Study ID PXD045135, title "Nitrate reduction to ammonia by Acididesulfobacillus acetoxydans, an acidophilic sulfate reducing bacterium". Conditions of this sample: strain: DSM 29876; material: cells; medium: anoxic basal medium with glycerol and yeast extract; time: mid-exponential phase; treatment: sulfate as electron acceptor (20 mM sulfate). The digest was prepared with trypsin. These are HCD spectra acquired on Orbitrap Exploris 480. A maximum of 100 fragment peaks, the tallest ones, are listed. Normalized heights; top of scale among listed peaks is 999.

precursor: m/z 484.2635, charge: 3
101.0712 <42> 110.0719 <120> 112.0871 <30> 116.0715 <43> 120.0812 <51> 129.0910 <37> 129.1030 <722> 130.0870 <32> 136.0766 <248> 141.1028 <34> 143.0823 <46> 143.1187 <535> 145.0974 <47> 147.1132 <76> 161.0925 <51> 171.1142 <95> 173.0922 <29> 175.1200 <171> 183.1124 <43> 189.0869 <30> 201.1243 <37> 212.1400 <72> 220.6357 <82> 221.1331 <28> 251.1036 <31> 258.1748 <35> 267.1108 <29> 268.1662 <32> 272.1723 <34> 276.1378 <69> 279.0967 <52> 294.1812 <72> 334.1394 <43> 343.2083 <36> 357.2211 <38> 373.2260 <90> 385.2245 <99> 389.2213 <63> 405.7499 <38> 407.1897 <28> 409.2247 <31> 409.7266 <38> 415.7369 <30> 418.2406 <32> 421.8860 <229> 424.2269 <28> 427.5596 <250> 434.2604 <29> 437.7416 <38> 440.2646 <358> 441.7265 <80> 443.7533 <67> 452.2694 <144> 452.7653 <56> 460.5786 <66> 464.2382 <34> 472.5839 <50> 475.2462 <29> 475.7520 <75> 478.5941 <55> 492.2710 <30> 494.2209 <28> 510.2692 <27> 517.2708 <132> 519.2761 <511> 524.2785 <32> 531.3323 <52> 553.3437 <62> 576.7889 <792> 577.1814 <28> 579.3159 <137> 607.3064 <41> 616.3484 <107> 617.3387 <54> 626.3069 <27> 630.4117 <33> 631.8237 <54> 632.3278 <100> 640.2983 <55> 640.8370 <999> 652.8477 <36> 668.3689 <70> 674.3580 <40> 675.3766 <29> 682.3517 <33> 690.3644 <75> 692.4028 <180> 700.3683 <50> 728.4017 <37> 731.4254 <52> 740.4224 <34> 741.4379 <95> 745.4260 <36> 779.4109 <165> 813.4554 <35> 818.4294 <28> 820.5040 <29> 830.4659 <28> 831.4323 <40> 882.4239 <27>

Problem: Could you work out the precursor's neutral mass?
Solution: The m/z less the proton mass (1.00728), all multiplied by 3, is 1449.769 Da.

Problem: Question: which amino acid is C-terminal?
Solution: That is arginine (R).

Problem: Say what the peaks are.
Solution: y(1) = 175.1200 | y(4) 2+ = 258.1748 | y(6) = 745.4260 | y(6) 2+ = 373.2260 | y(7) 2+ = 437.7416 | y(8) 2+ = 519.2761 | y(9) 2+ = 576.7889 | y(10) 2+ = 640.8370 | y(10) 3+ = 427.5596 | y(11) 2+ = 690.3644 | b(2) = 171.1142 | y(3)-NH3 = 385.2245 | y(6)-NH3 = 728.4017 | y(8)-H2O 2+ = 510.2692 | y(10)-H2O 2+ = 631.8237 | y(10)-NH3 2+ = 632.3278 | b(3)-H2O 2+ = 141.1028 | a(2) = 143.1187 | prec-NH3 3+ = 478.5941 | int DY-CO = 251.1036 | int DY = 279.0967 | R-NH3 immonium = 112.0871 | Y immonium = 136.0766

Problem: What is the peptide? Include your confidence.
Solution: AVKDYETEIARR 99%